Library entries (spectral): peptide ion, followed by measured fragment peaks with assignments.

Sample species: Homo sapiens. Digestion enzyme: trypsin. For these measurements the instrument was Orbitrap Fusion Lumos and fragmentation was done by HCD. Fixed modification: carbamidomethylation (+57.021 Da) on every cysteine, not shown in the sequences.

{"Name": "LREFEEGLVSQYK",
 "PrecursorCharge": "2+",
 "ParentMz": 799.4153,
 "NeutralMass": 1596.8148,
 "productMz": [101.07, 102.06, 104.05, 105.07, 110.07, 112.09, 119.05, 120.08, 129.10, 130.09, 136.08, 147.11, 149.07, 175.12, 215.14, 216.10, 226.12, 233.17, 243.13, 247.11, 253.17, 260.11, 261.16, 262.14, 270.19, 278.11, 288.20, 292.16, 310.18, 315.17, 333.18, 376.18, 379.16, 382.21, 420.22, 421.21, 431.28, 438.24, 453.24, 464.22, 487.75, 525.27, 564.27, 624.33, 675.35, 764.36, 790.90, 794.44, 804.39, 861.41, 946.50, 974.49, 1045.57, 1051.47, 1073.56, 1132.61, 1142.59, 1160.60, 1161.59, 1177.64, 1260.66, 1288.65, 1423.72, 1451.70],
 "RelativeIntensity": [330, 45, 264, 50, 137, 33, 31, 350, 907, 387, 999, 678, 101, 177, 232, 272, 41, 281, 119, 30, 125, 78, 88, 82, 81, 35, 108, 142, 628, 32, 41, 30, 31, 34, 138, 184, 36, 82, 37, 47, 34, 304, 71, 83, 115, 34, 48, 80, 103, 227, 98, 387, 194, 83, 234, 43, 93, 154, 41, 32, 175, 258, 38, 94],
 "ann": ["imm(Q)", "imm(E)", "", "", "", "imm(R-NH3)", "", "imm(F)", "y_1-H2O", "y_1-NH3", "imm(Y)", "y_1", "", "", "", "SQ internal", "", "", "", "", "b_2-NH3", "", "", "", "b_2", "", "", "y_2-H2O", "y_2", "VSQ internal", "", "", "SQY internal", "b_3-NH3", "y_3-H2O", "y_3-NH3", "", "y_3", "y_8-H2O++", "", "b_8++", "y_4", "", "y_5", "b_5", "", "precursor-NH3++", "y_7", "b_6", "b_7", "a_8", "b_8", "a_9", "", "b_9", "", "b_10-H2O", "b_10", "", "", "a_11", "b_11", "", ""]}
How sure: 99%